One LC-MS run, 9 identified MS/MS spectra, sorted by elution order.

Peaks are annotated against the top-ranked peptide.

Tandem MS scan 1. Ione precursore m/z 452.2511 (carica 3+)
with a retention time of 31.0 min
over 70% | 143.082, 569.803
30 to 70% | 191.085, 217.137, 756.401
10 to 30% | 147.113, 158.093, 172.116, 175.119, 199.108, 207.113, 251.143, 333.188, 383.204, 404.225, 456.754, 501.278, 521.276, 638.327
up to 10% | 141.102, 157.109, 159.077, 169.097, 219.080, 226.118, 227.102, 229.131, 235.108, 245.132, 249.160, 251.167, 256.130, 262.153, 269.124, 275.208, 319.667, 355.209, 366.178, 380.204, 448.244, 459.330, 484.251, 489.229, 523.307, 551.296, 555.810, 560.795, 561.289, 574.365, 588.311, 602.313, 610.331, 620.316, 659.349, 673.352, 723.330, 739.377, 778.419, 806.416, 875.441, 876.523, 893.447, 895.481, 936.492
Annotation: 147.113 = y1 +K | 275.208 = y2 +K | 459.330 = y4 +AI | 574.365 = y5 +D | 876.523 = y8 +SSK | 555.810 = y10++ +YA | 245.132 = b2 +MI | 217.137 = a2 | 380.204 = a3
Proposed sequence: MIYASSKDAIKK (strong)
Likely also present: SMPERPASPASAR (3+, m/z 452.89): 175.119 = y1 | 219.080 = b2 | 333.188 = y3 | 404.225 = y4 | 501.278 = y5 | 588.311 = y6 | 659.349 = y7 | 756.401 = y8

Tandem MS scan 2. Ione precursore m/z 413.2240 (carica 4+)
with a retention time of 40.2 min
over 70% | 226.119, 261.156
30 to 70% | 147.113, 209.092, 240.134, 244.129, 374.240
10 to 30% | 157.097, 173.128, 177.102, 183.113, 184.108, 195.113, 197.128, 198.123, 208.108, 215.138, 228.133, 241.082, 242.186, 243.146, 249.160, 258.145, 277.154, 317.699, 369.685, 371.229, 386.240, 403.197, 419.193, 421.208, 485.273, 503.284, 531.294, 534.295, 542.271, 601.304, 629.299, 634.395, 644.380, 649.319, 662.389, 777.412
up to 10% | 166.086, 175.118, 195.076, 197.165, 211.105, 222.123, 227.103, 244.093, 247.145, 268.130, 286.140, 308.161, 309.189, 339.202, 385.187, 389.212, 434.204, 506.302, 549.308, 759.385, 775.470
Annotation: 147.113 = y1 +K | 261.156 = y2 +N | 374.240 = y3 +L | 503.284 = y4 +E | 242.186 = b2 +IK | 371.229 = b3 +E | 662.389 = b5 +KY | 775.470 = b6 +I | 243.146 = y2-H2O | 244.129 = y2-NH3 | 485.273 = y4-H2O | 644.380 = b5-H2O | 634.395 = a5 | 386.240 = int. KEK | 403.197 = int. EKY-H2O | 421.208 = int. EKY | 534.295 = int. EKYI
Proposed sequence: IKEKYIDQEELNK (very strong)

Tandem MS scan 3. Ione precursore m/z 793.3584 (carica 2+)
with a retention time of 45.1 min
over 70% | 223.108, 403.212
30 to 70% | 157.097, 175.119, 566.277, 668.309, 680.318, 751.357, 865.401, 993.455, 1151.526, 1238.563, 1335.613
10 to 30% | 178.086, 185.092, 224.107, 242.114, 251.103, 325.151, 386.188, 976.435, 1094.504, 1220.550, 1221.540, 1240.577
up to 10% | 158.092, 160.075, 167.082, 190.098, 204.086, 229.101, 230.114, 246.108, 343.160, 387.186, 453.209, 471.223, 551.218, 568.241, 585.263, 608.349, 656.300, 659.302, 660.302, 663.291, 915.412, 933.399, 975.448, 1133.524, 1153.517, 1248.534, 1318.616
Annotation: 175.119 = y1 +R | 403.212 = y3 +PM | 566.277 = y4 +Y | 680.318 = y5 +N | 751.357 = y6 +A | 865.401 = y7 +N | 993.455 = y8 +Q | 1094.504 = y9 +T | 1151.526 = y10 +G | 1238.563 = y11 +S | 1335.613 = y12 +P | 668.309 = y12++ | 251.103 = b2 +SY | 158.092 = y1-NH3 | 386.188 = y3-NH3 | 663.291 = y5-NH3 | 976.435 = y8-NH3 | 1133.524 = y10-H2O | 1220.550 = y11-H2O | 1221.540 = y11-NH3 | 659.302 = y12-H2O++ | 223.108 = a2 | 157.097 = int. PS-CO | 167.082 = int. PS-H2O | 185.092 = int. PS | 229.101 = int. PM | 230.114 = int. TQ | 242.114 = int. PSG | 246.108 = int. SGT | 343.160 = int. PSGT | 471.223 = int. PSGTQ | 585.263 = int. PSGTQN
Proposed sequence: SYPSGTQNANYPMR (very strong)

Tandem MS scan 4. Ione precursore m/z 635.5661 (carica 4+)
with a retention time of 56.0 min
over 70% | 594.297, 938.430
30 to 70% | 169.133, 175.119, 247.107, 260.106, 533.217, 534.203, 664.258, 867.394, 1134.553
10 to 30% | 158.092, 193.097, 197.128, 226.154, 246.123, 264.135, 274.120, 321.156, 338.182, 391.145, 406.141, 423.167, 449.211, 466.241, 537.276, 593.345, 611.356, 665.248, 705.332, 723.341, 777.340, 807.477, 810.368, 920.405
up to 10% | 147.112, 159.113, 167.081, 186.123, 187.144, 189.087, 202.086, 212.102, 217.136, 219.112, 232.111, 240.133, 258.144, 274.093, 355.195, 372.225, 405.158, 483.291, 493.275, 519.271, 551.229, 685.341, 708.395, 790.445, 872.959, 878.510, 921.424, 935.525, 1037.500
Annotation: 175.119 = y1 +R | 338.182 = y2 +Y | 466.241 = y3 +Q | 537.276 = y4 +A | 594.297 = y5 +G | 723.341 = y6 +E | 810.368 = y7 +S | 867.394 = y8 +G | 938.430 = y9 +A | 1037.500 = y10 +V | 1134.553 = y11 +P | 872.959 = y16++ | 423.167 = b3 +QYM | 551.229 = b4 +Q | 158.092 = y1-NH3 | 321.156 = y2-NH3 | 449.211 = y3-NH3 | 705.332 = y6-H2O | 274.120 = b2-H2O | 405.158 = b3-H2O | 406.141 = b3-NH3 | 533.217 = b4-H2O | 534.203 = b4-NH3 | 664.258 = b5-H2O | 665.248 = b5-NH3 | 777.340 = b6-H2O | 264.135 = a2 | 169.133 = int. PV-CO | 197.128 = int. PV | 226.154 = int. PK | 232.111 = int. MQ-CO | 240.133 = int. KE-H2O | 258.144 = int. KE | 260.106 = int. MQ | 355.195 = int. PKE | 391.145 = int. MQM | 483.291 = int. PKEK
Proposed sequence: QYMQMLPKEKQPVAGSEGAQYR (very strong)

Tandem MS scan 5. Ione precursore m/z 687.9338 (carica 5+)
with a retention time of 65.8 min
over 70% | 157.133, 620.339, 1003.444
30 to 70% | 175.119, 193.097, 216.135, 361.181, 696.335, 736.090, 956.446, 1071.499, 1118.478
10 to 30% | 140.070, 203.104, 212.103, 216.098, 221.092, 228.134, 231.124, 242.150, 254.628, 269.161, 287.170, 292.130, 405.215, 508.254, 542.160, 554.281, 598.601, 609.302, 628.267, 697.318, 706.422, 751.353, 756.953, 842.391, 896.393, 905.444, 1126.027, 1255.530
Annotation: 175.119 = y1 +R | 361.181 = y3 +GE | 508.254 = y4 +F | 254.628 = y4++ | 609.302 = y5 +T | 696.335 = y6 +S | 1003.444 = y9 +GSY | 1118.478 = y10 +D | 1255.530 = y11 +H | 628.267 = y11++ | 842.391 = y14++ +YKH | 216.135 = b2 +SK | 287.170 = b3 +A | 620.339 = b6 +IGY | 1126.027 = y19-NH3++ | 269.161 = b3-H2O | 193.097 = int. GY-CO | 216.098 = int. NT | 221.092 = int. GY | 228.134 = int. LN | 242.150 = int. QL | 292.130 = int. YQ | 405.215 = int. AIGY
Proposed sequence: SKAIGYLNTGYQTQLNYKHHDGSYSTFGER (strong)

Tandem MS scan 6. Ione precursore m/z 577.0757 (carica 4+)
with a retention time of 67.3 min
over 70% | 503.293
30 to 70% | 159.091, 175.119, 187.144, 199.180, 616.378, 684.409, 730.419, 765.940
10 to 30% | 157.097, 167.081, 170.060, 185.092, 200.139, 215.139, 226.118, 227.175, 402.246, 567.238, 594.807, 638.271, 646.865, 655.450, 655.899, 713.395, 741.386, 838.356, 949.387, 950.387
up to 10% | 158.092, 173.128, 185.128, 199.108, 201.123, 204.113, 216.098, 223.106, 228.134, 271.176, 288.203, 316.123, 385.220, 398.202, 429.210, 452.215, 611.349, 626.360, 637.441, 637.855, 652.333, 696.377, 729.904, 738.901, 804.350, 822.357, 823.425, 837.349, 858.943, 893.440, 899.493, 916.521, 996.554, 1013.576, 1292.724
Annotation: 175.119 = y1 +R | 288.203 = y2 +I | 402.246 = y3 +N | 503.293 = y4 +T | 616.378 = y5 +I | 730.419 = y6 +N | 916.521 = y8 +SV | 1013.576 = y9 +P | 655.450 = b6 | 611.349 = b11++ | 1292.724 = b12 +A | 646.865 = b12++ | 738.901 = b14++ +PS | 158.092 = y1-NH3 | 271.176 = y2-NH3 | 385.220 = y3-NH3 | 713.395 = y6-NH3 | 899.493 = y8-NH3 | 996.554 = y9-NH3 | 637.441 = b6-H2O | 637.855 = b12-H2O++ | 729.904 = b14-H2O++ | 157.097 = int. PS-CO | 167.081 = int. PS-H2O | 185.092 = int. PS | 185.128 = int. LA | 187.144 = int. IT-CO | 199.108 = int. TP | 199.180 = int. IL-CO | 200.139 = int. NI-CO | 215.139 = int. IT | 216.098 = int. TN | 226.118 = int. PQ | 227.175 = int. IL | 228.134 = int. NI | 398.202 = int. PSVN | 452.215 = int. PPQE | 567.238 = int. PPQED
Proposed sequence: KKILATPPQEDAPSVNITNIR (very strong)

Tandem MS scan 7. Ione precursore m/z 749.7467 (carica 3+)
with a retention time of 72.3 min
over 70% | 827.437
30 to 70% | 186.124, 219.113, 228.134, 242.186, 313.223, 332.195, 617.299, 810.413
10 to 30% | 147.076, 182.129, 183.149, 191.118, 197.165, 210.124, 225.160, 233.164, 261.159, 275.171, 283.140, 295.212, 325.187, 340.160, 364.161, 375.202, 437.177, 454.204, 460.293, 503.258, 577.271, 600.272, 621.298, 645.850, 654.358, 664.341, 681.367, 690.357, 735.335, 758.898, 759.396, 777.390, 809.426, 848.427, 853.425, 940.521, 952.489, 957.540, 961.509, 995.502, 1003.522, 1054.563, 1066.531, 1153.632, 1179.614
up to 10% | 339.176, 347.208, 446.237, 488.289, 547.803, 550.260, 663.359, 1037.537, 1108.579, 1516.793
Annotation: 147.076 = y1 +Q | 275.171 = y2 +K | 332.195 = y3 +G | 446.237 = y4 +N | 503.258 = y5 +G | 617.299 = y6 +N | 827.437 = y8 +PI | 940.521 = y9 +L | 1054.563 = y10 +N | 1153.632 = y11 +V | 645.850 = y12++ +H | 1516.793 = y14 +PE | 758.898 = y14++ | 1003.522 = y19++ | 242.186 = b2 +LK | 313.223 = b3 +A | 460.293 = b4 +F | 957.540 = b9 | 547.803 = b10++ +H | 654.358 = b12++ +VN | 600.272 = y6-NH3 | 810.413 = y8-NH3 | 1037.537 = y10-NH3 | 225.160 = b2-NH3 | 295.212 = b3-H2O | 186.124 = int. GK | 191.118 = int. AF-CO | 219.113 = int. AF | 228.134 = int. NL | 233.164 = int. FL-CO | 261.159 = int. FL | 325.187 = int. NLP | 347.208 = int. KAF | 364.161 = int. PEH | 577.271 = int. PEHVN | 690.357 = int. PEHVNL | 759.396 = y14++ isotope
Proposed sequence: LKAFLASPEHVNLPINGNGKQ (very strong)

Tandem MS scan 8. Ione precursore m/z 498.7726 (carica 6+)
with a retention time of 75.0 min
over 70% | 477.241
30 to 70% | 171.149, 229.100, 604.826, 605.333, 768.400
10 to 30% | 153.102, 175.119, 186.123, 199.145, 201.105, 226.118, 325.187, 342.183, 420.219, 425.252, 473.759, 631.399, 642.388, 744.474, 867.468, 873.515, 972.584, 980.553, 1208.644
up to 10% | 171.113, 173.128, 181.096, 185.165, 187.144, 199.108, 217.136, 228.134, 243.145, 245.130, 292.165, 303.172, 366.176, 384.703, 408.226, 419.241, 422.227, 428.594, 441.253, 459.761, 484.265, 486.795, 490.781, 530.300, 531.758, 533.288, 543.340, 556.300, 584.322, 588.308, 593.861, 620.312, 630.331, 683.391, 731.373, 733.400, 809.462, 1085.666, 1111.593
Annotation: 175.119 = y1 +R | 420.219 = y4 +GTS | 477.241 = y5 +G | 605.333 = y6 +K | 303.172 = y6++ | 768.400 = y7 +Y | 384.703 = y7++ | 867.468 = y8 +V | 980.553 = y9 +I | 490.781 = y9++ | 1111.593 = y10 +M | 556.300 = y10++ | 1208.644 = y11 +P | 604.826 = y11++ | 484.265 = y14+++ +GGK | 533.288 = y15+++ +F | 199.145 = b2 +VV | 473.759 = b9++ | 530.300 = b10++ +L | 588.308 = y6-NH3 | 630.331 = b12-H2O++ | 171.149 = a2 | 186.123 = int. GK | 201.105 = int. PM-CO | 217.136 = int. LM-CO | 228.134 = int. VQ | 229.100 = int. PM | 243.145 = int. GGK | 245.130 = int. LM | 292.165 = int. YK | 342.183 = int. PMI | 419.241 = int. PAHL | 441.253 = int. PMIV
Proposed sequence: VVQGKEPAHLMSLFGGKPMIVYKGGTSR (very strong)
Likely also present: KAPQVSTPTLVEIGRTLGK (4+, m/z 499.55): 425.252 = b4 | 744.474 = y7 | 873.515 = y8 | 972.584 = y9 | 1085.666 = y10

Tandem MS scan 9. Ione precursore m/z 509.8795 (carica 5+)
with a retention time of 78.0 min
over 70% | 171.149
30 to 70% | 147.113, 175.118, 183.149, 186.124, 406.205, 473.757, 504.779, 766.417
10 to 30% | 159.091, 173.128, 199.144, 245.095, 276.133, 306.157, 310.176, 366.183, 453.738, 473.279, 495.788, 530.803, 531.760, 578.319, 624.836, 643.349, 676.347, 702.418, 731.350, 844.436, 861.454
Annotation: 147.113 = y1 +K | 310.176 = y2 +Y | 766.417 = y6 | 504.779 = y9++ +GGK | 578.319 = y10++ +F | 199.144 = b2 +VV | 473.757 = b9++ | 702.418 = y6-CH4SO | 171.149 = a2 | 186.124 = int. GK | 245.095 = int. PM(+15.99) | 306.157 = int. PAH
Proposed sequence: VVQGKEPAHLMSLFGGKPM(+15.99)IVYK (strong)

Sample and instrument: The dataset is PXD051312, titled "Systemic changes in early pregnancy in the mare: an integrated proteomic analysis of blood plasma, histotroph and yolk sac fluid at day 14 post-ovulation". The biological source of the sample is Equus caballus. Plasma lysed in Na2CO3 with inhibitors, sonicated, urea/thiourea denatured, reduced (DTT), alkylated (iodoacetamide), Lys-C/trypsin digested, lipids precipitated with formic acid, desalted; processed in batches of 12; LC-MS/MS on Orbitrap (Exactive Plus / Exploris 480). The peptides come from proteins digested with trypsin. Method used for fragmentation: HCD.